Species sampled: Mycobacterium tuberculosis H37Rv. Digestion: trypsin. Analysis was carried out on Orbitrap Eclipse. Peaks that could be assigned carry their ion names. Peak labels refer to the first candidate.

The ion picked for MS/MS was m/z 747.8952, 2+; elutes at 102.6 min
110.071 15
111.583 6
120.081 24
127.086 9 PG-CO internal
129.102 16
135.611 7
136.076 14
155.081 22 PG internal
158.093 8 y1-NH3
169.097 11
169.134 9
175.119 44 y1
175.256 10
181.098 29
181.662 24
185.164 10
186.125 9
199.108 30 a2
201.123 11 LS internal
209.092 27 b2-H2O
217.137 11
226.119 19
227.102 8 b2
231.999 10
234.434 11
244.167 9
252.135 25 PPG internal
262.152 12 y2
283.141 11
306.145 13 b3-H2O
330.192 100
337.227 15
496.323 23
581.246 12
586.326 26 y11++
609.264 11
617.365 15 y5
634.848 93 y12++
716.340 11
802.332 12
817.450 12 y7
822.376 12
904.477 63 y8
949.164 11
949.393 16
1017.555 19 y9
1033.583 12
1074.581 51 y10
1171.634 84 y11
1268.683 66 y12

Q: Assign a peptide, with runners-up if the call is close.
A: EPPPGLSAEELLSR
How sure: 99%
Lower-ranked matches: -